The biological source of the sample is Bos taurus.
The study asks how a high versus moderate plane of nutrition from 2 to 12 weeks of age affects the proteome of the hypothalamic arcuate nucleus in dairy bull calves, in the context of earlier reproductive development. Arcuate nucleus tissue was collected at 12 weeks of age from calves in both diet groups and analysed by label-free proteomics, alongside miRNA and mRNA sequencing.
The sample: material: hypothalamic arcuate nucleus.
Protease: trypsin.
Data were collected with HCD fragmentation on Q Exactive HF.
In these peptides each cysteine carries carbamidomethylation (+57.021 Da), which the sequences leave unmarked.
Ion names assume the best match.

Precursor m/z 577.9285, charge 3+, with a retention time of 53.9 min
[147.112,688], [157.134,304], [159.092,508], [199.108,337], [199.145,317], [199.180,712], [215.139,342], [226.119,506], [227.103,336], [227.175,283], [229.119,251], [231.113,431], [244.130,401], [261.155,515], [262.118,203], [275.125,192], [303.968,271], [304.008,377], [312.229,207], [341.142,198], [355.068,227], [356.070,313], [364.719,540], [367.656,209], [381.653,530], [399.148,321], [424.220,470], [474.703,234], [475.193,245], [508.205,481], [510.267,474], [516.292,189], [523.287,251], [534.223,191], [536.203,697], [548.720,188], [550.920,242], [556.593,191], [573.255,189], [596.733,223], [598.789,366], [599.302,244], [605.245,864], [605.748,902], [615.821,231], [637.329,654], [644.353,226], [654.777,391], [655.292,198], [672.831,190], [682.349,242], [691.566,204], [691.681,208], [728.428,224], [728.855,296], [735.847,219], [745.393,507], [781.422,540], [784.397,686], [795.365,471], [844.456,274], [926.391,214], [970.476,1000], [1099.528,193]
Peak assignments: y1 +K at 147.11, y2 +N at 261.16, y3 +Y at 424.22, y4 +V at 523.29, y5 +N at 637.33, y6 +F at 784.40, y7 +W at 970.48, y8 +E at 1099.53, y9++ +P at 598.79, y11++ +HH at 735.85, b3 +M(ox)NH at 399.15, b4 +H at 536.20, b6++ +PE at 381.65, b9++ +WFN at 605.25, b10++ +V at 654.78, y2-NH3 at 244.13, b9-NH3++ at 596.73, a4 at 508.21, precursor-CH4SO+++ at 556.59, imm W at 159.09, b9++ M+1 at 605.75
Proposed peptide: M(ox)NHHPEWFNVYNK 99%
Monoisotopic mass: 1730.7624 Da
Intensity explained: 45%
Bonds covered: 11 of 12
Taxon: Bos taurus
Order not shown by the fragments: M1-N2